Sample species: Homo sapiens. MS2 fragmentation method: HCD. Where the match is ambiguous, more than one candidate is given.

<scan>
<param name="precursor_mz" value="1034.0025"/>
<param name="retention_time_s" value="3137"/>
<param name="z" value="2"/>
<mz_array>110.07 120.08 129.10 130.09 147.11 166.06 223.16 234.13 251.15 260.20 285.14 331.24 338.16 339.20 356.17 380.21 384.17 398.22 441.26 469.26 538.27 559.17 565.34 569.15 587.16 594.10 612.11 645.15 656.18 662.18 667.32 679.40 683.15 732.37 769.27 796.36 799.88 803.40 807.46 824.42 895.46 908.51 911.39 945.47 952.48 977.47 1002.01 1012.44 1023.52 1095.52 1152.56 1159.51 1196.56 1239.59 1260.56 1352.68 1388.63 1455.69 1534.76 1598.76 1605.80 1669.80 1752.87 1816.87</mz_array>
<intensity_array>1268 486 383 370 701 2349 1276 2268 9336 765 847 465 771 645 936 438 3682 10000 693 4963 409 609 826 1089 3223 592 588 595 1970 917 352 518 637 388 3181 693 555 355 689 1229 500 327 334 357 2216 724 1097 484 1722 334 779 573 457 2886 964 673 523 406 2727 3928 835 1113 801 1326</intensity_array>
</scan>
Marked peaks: 147.11: y1 | 260.20: y2 | 538.27: y4 | 667.32: y5 | 796.36: y6 | 911.39: y7 | 1012.44: y8 | 1159.51: y9 | 1260.56: y10 | 1388.63: y11 | 1598.76: y13 | 799.88: y13²⁺ | 1669.80: y14 | 1816.87: y15 | 977.47: y16²⁺ | 251.15: b2 | 398.22: b3 | 469.26: b4 | 679.40: b6 | 807.46: b7 | 908.51: b8 | 129.10: y1-H2O | 130.09: y1-NH3 | 732.37: y6-CH4SO | 1095.52: y9-CH4SO | 1196.56: y10-CH4SO | 1534.76: y13-CH4SO | 1605.80: y14-CH4SO | 1752.87: y15-CH4SO | 945.47: y16-CH4SO²⁺ | 380.21: b3-H2O | 223.16: a2 | 441.26: a4 | 1002.01: p-CH4SO²⁺ | 285.14: int. HF | 339.20: int. PLQ | 356.17: int. HFA | 110.07: Imm-H | 120.08: Imm-F
Match: IHFAPLQTFTDEEM[Oxidation]MIK
Chance of being right: 0.50
Close rivals: IHFAPLQTFTDEEMM[Oxidation]IK [0.45]
Too few site-determining ions to place the modification firmly.
Protein: Short/branched chain specific acyl-CoA dehydrogenase, mitochondrial (ACADSB, P45954); Position in protein: 49-65